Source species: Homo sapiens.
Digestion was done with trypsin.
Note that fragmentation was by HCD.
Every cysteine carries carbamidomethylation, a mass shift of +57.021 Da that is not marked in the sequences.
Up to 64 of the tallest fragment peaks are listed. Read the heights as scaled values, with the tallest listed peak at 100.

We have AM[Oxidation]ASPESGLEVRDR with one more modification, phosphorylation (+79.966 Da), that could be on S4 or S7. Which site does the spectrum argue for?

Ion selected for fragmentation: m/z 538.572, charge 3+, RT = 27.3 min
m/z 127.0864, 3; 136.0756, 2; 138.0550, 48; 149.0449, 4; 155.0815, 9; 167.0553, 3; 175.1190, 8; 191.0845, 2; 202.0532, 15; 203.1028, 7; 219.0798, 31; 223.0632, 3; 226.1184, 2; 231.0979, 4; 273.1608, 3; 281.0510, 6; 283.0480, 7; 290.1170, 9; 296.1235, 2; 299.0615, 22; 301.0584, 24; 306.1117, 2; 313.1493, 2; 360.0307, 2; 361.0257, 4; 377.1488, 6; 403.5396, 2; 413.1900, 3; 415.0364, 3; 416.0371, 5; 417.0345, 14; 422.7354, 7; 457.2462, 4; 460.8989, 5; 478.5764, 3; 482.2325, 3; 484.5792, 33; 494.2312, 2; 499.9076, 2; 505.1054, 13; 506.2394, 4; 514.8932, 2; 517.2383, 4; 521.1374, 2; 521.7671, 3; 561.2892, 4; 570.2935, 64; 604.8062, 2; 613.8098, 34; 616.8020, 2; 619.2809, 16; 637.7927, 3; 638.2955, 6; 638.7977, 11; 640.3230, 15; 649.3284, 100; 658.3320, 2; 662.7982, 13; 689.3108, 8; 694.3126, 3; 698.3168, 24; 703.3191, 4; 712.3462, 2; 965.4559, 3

The ion evidence from b4 at 377.1488, y8++ at 506.2394 and y10++ at 619.2809 matches a modified S7 and not a modification on S4. The site is S7, that is, AM[Oxidation]ASPES[Phospho]GLEVRDR.

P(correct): 99%
Assigned peaks:
  175.1190 y1
  273.1608 y4++
  422.7354 y7++
  506.2394 y8++
  619.2809 y10++
  662.7982 y11++
  698.3168 y12++
  514.8932 y13+++
  219.0798 b2
  290.1170 b3
  377.1488 b4
  457.2462 y8-H3PO4++
  521.7671 y9-H3PO4++
  570.2935 y10-H3PO4++
  613.8098 y11-H3PO4++
  649.3284 y12-H3PO4++
  689.3108 y12-H2O++
  155.0815 b2-CH4SO
  226.1184 b3-CH4SO
  313.1493 b4-CH4SO
  191.0845 a2
  517.2383 precursor-CH4SO+++
  306.1117 int. M[Oxidation]AS